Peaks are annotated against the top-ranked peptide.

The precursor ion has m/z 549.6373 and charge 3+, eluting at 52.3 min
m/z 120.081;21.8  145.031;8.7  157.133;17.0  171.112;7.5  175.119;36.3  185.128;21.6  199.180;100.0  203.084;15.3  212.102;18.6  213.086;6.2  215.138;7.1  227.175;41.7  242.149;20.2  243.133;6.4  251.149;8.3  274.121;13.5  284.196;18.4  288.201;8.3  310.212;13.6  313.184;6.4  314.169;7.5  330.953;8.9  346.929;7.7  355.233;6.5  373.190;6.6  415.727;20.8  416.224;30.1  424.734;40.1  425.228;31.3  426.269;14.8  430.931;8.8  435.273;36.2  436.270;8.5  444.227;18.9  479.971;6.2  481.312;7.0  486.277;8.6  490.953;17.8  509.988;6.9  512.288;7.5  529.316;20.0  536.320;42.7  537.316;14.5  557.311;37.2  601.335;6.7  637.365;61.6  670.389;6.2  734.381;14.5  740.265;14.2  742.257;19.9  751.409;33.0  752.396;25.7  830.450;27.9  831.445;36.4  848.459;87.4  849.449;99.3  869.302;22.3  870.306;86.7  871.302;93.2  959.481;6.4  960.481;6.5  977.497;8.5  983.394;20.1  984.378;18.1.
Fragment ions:
| m/z | ion |
|---|---|
| 175.119 | y1+ +R |
| 288.201 | y2+ +L |
| 435.273 | y3+ +F |
| 536.320 | y4+ +T |
| 637.365 | y5+ +T |
| 751.409 | y6+ +N |
| 848.459 | y7+ +P |
| 424.734 | y7++ |
| 977.497 | y8+ +E |
| 171.112 | b2+ +LG |
| 284.196 | b3+ +L |
| 355.233 | b4+ +A |
| 486.277 | b5+ +M |
| 557.311 | b6+ +A |
| 670.389 | b7+ +L |
| 734.381 | y6-NH3+ |
| 830.450 | y7-H2O+ |
| 831.445 | y7-NH3+ |
| 415.727 | y7-H2O++ |
| 416.224 | y7-NH3++ |
| 959.481 | y8-H2O+ |
| 960.481 | y8-NH3+ |
| 529.316 | a6+ |
| 157.133 | int. LA-CO |
| 185.128 | int. LA |
| 203.084 | int. AM |
| 212.102 | int. PN |
| 215.138 | int. LE-CO |
| 242.149 | int. GLA |
| 243.133 | int. LE |
| 274.121 | int. AMA |
| 314.169 | int. ALE |
| 373.190 | int. GLAM |
| 120.081 | Imm-F |
Candidate: LGLAMALEPNTTFLR
Match confidence: very strong, 99%
Precursor error: +2.4 ppm | Source protein: Fanconi anemia group E protein (FANCE, Q9HB96) | Observed mass: 1645.890 Da

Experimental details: Species: Homo sapiens. Protease used: trypsin. MS2 fragmentation method: HCD.